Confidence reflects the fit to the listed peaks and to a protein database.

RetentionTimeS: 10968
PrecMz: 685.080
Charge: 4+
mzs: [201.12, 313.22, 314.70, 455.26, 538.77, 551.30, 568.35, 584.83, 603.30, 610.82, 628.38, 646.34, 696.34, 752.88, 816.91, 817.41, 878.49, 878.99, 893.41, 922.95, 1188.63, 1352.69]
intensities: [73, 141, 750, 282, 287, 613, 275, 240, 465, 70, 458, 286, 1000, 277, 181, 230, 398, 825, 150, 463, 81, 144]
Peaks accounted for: 628.38: y5; 314.70: y5 2+; 538.77: y9 2+; 603.30: y10 2+; 696.34: y11 2+; 752.88: y12 2+; 816.91: y13 2+; 922.95: y15 2+; 893.41: b8; 201.12: internal-TV; 817.41: y13 2+ M+1
Match: YKGLGEMNPDQLWETTMDPTVRR - 0.90
Formula: C118H185N33O38S2; Calculated monoisotopic mass: 2736.3000 Da; Share of listed intensity explained: 56%; Protein: DNA gyrase subunit B (gyrB, P13364); Protein positions: 741-763; Species: Pseudomonas putida; Order not shown by the fragments: Y1-N8, P9-D10, T15-D18, P19-R23

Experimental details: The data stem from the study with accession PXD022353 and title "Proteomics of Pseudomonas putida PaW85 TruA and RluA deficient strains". This sample is of Pseudomonas putida KT2440 origin. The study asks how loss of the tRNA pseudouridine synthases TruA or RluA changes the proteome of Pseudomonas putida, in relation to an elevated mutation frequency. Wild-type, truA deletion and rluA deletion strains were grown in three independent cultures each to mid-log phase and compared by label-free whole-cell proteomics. Proteins were proteolysed with trypsin. The mass spectrometer was LTQ Orbitrap XL.